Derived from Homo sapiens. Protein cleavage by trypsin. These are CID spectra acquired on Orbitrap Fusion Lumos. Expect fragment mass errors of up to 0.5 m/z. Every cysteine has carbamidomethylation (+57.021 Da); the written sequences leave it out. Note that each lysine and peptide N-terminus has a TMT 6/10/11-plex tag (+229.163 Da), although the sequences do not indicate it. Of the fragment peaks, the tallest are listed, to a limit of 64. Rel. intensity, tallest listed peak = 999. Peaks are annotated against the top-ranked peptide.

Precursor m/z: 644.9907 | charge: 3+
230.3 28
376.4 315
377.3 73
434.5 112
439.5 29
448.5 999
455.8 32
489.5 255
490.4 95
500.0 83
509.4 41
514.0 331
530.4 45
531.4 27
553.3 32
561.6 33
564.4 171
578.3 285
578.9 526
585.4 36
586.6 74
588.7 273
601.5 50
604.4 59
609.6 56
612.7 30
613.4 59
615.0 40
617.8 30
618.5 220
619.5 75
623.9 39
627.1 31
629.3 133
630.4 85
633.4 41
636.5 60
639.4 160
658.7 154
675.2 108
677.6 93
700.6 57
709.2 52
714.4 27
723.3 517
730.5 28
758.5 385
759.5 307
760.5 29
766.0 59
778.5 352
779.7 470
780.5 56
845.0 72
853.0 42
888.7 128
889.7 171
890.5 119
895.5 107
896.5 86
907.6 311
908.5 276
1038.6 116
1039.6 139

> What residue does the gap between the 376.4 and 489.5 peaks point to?
Subtraction gives 113.1, which matches the residue mass of leucine or isoleucine (L/I) (113.1).

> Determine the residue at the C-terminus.
K = lysine.

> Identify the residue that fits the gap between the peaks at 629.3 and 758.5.
The difference is 129.2, which corresponds to glutamate (E), residue mass 129.0.

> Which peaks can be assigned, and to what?
448.5 b7^2
779.7 b12^2
758.5 b6
778.5 y4
514.0 b8^2
376.4 y1
907.6 y5
578.3 b9^2
588.7 y7^2
489.5 y2
618.5 y3
639.4 prec-H2O^3
658.7 b10^2
629.3 b5
1038.6 y6
895.5 b7
490.4 y2 isotope
619.5 y3 isotope
377.3 y1 isotope
530.4 b4

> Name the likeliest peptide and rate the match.
GEGGVEHMECEIK
Chance of being right: 0.99

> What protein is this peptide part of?
Histone-lysine N-methyltransferase 2D (KMT2D, O14686), residues 1653 to 1665.

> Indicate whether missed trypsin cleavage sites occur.
No missed cleavages.